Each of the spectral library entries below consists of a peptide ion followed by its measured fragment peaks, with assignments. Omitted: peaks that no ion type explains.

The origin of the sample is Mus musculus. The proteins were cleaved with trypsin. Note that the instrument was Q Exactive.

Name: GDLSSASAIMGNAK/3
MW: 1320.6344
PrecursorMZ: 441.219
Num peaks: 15
129.102 6 y1-H2O
201.123 10 y2-NH3
218.150 5 y2
303.112 8 internal MGN
315.166 4 y3-NH3
332.192 4 y3
372.187 3 y4-NH3
374.150 7 internal MGNA
389.214 42 y4
503.227 5 y5-NH3
513.229 3 b6-H2O
520.255 100 y5
633.337 33 y6
704.375 15 y7
791.404 20 y8
P(correct): 0.99

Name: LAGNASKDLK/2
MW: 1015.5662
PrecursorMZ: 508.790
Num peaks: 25
84.081 19 Imm-K-NH3
86.097 33 Imm-L/I
129.102 41 y1-H2O
130.086 7 y1-NH3
147.113 16 y1
157.134 31 a2
185.129 23 b2
242.188 5 y2-H2O
243.110 10 internal AGN
260.197 52 y2
314.148 5 internal AGNA
330.143 9 internal GNAS
375.226 16 y3
402.197 6 internal ASKD
416.729 29 y8++
427.231 5 b5
452.249 31 y9++
503.320 11 y4
590.351 59 y5
661.388 69 y6
739.373 15 b8-H2O
757.384 65 b8
775.430 33 y7
832.449 100 y8
903.495 43 y9
P(correct): 0.99